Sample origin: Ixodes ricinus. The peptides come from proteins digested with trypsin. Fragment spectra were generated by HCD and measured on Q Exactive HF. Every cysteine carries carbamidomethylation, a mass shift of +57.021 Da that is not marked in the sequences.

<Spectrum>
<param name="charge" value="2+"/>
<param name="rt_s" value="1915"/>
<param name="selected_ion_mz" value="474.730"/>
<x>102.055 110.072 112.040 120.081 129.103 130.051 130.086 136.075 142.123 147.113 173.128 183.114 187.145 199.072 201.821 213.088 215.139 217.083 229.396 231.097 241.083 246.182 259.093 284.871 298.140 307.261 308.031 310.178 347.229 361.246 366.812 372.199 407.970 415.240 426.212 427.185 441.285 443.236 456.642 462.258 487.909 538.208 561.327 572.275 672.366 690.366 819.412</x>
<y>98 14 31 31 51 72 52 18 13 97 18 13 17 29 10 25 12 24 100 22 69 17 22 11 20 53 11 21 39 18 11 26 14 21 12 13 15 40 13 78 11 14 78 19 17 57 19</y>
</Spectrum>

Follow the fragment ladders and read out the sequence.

A precursor at m/z 474.730 with charge 2+ means a neutral mass of 947.445 Da.

y series, reading in from the C-terminus, initial value water plus a proton (19.018):
y1 147.113: +128.095 = K
y2 246.182: +99.069 = V
y3 347.229: +101.047 = T
y4 462.258: +115.029 = D
y5 561.327: +99.069 = V
y6 690.366: +129.039 = E
y7 819.412: +129.046 = E
Final y -> MH+: 129.04 = maybe E

The b series is read from the N-terminus and starts from a proton (1.007):
b1 130.051: +129.044 = maybe E
b2 259.093: +129.042 = E

So far the sequence reads [129.044 Da]EEVDTVK, with masses in place of the unread parts.

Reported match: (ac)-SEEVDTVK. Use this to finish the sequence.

(ac)-S accounts for the 129.044 gap (calc. 129.043).
The peptide's calculated mass is 947.445 Da.

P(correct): 99%
Fragment annotation:
102.055  a1
129.103  y1-H2O
130.051  b1
130.086  y1-NH3
147.113  y1
199.072  internal DT-H2O
217.083  internal DT
231.097  a2
241.083  b2-H2O
246.182  y2
259.093  b2
347.229  y3
462.258  y4
561.327  y5
672.366  y6-H2O
690.366  y6
819.412  y7